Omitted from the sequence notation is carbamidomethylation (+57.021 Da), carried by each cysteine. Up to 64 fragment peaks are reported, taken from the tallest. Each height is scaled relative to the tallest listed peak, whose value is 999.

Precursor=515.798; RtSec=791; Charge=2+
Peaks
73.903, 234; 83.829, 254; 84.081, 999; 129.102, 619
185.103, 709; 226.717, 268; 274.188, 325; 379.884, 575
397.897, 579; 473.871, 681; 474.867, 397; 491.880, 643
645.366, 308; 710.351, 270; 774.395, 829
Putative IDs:
* KKEEIEVR, probability 90%
PTMs: none; Elemental formula: C44H79N13O15; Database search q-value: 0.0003; Protein match: Chaperone protein DnaK (dnaK, A0ABN3ZBE7); Protein's organism: Bacillus atrophaeus; Residues the ladder does not order: E4-E6, V7-R8
Annotated peaks: 274.188 [y2]; 645.366 [y5]; 774.395 [y6]; 84.081 [imm K-NH3]

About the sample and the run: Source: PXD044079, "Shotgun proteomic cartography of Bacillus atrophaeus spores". Sample species: Bacillus atrophaeus ATCC 9372. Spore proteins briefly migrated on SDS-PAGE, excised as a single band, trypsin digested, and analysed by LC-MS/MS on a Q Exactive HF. Recorded for this sample: strain: ATCC 9372; material: spores; extract: SDS-PAGE single band, trypsin digest. Peptides were generated by digestion with trypsin. Note that the instrument was Q Exactive HF.